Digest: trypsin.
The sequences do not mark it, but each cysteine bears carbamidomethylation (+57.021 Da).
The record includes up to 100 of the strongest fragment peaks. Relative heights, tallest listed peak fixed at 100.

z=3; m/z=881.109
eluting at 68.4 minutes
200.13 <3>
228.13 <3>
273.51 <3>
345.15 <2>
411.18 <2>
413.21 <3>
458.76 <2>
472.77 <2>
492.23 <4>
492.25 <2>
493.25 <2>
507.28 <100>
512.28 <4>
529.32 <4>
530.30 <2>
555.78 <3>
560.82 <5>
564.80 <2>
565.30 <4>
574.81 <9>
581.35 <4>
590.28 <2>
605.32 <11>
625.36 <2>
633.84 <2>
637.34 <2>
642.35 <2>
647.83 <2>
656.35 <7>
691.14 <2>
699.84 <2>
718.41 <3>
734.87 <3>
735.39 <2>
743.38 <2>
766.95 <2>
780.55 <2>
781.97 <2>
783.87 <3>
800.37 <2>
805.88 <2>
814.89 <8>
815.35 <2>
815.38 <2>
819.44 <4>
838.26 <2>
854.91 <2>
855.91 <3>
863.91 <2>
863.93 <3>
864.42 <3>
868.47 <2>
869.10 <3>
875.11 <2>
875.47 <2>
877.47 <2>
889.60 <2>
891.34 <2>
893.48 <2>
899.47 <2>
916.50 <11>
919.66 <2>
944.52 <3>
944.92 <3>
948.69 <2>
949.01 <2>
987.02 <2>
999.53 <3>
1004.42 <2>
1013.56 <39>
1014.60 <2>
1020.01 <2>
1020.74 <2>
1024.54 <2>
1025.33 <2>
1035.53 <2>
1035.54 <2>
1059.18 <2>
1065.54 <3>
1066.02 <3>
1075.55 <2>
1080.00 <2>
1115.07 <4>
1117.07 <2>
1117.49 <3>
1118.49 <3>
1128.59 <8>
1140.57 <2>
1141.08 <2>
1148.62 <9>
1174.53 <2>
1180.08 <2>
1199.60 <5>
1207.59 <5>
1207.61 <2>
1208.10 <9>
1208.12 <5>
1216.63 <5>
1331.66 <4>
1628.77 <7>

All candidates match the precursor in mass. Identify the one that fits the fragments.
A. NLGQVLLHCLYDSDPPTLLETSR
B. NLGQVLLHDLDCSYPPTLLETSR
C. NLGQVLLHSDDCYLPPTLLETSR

NLGQVLLHCLYDSDPPTLLETSR, option A. b and y ions that find a matching peak: 24 for A, 18 for B and 18 for C.

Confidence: 99%
Fragment annotation:
492.23: y4
605.32: y5
718.41: y6
819.44: y7
916.50: y8
458.76: y8^2
1013.56: y9
507.28: y9^2
1128.59: y10
564.80: y10^2
1065.54: y18^2
1115.07: y19^2
1207.61: y21^2
228.13: b2
413.21: b4
512.28: b5
625.36: b6
1035.54: b9
1148.62: b10
574.81: b10^2
656.35: b11^2
1628.77: b14
814.89: b14^2
1075.55: b19^2
899.47: y8-17
647.83: b11-17^2
805.88: b14-18^2
854.91: b15-17^2
875.11: precursor-18^3
1208.12: y21^2 13C